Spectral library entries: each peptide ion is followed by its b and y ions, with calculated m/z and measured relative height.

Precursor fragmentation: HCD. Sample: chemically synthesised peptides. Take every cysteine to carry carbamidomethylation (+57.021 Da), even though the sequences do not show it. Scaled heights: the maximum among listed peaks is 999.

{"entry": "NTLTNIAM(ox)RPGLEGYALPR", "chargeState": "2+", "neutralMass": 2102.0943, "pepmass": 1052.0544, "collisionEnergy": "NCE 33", "m_z": [1072.579, 975.526, 805.420, 676.378, 657.357, 614.844, 544.273, 456.293, 430.230, 385.256, 329.182, 272.172, 216.098, 175.119], "abundance": [999, 82, 90, 520, 164, 133, 60, 59, 124, 100, 224, 449, 399, 421], "assignment": ["y10+", "y9+", "y7+", "y6+", "b6+", "y11++", "b5+", "y4+", "b4+", "y3+", "b3+", "y2+", "b2+", "y1+"]}

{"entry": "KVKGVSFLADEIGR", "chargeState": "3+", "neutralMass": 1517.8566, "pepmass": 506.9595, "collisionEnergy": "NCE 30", "m_z": [930.577, 920.484, 859.540, 773.415, 746.456, 660.331, 646.354, 599.388, 589.294, 523.306, 512.355, 474.267, 430.274, 387.211, 373.732, 356.266, 345.224, 330.669, 232.140, 228.171, 175.119], "abundance": [20, 20, 70, 160, 290, 999, 20, 40, 629, 50, 70, 290, 70, 10, 70, 20, 170, 30, 100, 20, 20], "assignment": ["b9+", "y8+", "b8+", "y7+", "b7+", "y6+", "y12++", "b6+", "y5+", "b10++", "b5+", "y4+", "b8++", "y7++", "b7++", "b3+", "y3+", "y6++", "y2+", "b2+", "y1+"]}

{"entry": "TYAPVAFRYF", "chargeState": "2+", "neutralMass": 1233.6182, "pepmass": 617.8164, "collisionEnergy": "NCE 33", "m_z": [970.515, 899.477, 802.425, 703.356, 632.319, 485.761, 485.251, 450.242, 336.155, 329.150, 265.118, 166.086], "abundance": [380, 999, 290, 569, 160, 10, 50, 270, 80, 20, 519, 90], "assignment": ["y8+", "y7+", "y6+", "y5+", "y4+", "y8++", "y3+", "y7++", "b3+", "y2+", "b2+", "y1+"]}

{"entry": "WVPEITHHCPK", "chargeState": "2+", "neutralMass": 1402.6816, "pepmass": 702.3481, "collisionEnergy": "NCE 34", "m_z": [1118.541, 1021.488, 892.446, 779.362, 678.314, 609.308, 559.774, 541.255, 512.250, 511.248, 446.727, 404.196, 390.185, 339.661, 286.155, 244.166, 147.113], "abundance": [812, 104, 195, 249, 140, 25, 999, 248, 26, 79, 125, 190, 12, 24, 129, 282, 85], "assignment": ["y9+", "y8+", "y7+", "y6+", "y5+", "y10++", "y9++", "y4+", "b4+", "y8++", "y7++", "y3+", "y6++", "y5++", "b2+", "y2+", "y1+"]}

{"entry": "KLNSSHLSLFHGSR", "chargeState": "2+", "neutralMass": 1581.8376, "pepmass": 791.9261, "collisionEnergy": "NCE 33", "m_z": [1454.750, 1341.666, 1227.623, 1140.591, 1127.621, 1053.559, 916.500, 867.468, 803.416, 780.436, 727.879, 716.384, 671.337, 667.352, 603.300, 456.231, 319.172, 262.151, 175.119], "abundance": [158, 289, 237, 263, 158, 500, 762, 131, 999, 315, 342, 158, 789, 184, 342, 342, 368, 184, 289], "assignment": ["y13+", "y12+", "y11+", "y10+", "b10+", "y9+", "y8+", "b8+", "y7+", "b7+", "y13++", "y6+", "y12++", "b6+", "y5+", "y4+", "y3+", "y2+", "y1+"]}